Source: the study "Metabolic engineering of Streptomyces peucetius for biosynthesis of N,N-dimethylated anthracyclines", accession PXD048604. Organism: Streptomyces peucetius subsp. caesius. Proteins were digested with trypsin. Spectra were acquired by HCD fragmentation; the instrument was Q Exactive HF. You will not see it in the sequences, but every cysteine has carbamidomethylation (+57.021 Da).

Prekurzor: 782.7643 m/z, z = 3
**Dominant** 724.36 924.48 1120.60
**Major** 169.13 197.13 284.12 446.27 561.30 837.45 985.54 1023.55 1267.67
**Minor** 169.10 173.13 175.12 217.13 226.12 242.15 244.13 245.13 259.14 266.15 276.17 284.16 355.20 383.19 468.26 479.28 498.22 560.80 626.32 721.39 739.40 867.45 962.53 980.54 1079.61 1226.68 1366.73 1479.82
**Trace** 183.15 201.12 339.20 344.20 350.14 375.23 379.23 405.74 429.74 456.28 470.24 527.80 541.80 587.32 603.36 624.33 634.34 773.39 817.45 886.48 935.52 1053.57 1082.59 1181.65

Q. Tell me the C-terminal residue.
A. Arginine, symbol R.

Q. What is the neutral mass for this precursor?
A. First m/z − 1.00728, then × 3: 2345.271 Da.

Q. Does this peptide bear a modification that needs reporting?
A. The answer is no.

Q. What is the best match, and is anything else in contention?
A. AGLPADVDKIVFPVSIYDAVTR 99%

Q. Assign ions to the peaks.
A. 175.12 y(1), 276.17 y(2), 375.23 y(3), 446.27 y(4), 561.30 y(5), 724.36 y(6), 837.45 y(7), 924.48 y(8), 1023.55 y(9), 1120.60 y(10), 560.80 y(10)²⁺, 1267.67 y(11), 634.34 y(11)²⁺, 1366.73 y(12), 1479.82 y(13), 242.15 b(3), 339.20 b(4), 624.33 b(7), 867.45 b(9), 980.54 b(10), 1079.61 b(11), 1226.68 b(12), 259.14 y(2)-NH3, 962.53 b(10)-H2O, 169.10 PA internal, 169.13 PV-CO internal, 173.13 SI-CO internal, 197.13 PV internal, 201.12 SI internal, 217.13 FP-CO internal, 244.13 DK internal, 245.13 FP internal, 266.15 PVS-H2O internal, 284.12 PAD internal, 284.16 PVS internal, 344.20 VFP internal, 350.14 YDA internal, 383.19 PADV internal, 456.28 VDKI internal, 498.22 PADVD internal, 626.32 PADVDK internal

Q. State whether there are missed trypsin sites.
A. It contains 1, located after K9.

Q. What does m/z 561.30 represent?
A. That peak, m/z 561.30, is y(5): the last 5 residues (DAVTR), charge 1+.

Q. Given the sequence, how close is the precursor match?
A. Calculated m/z: 782.7616; error: +3.4 ppm.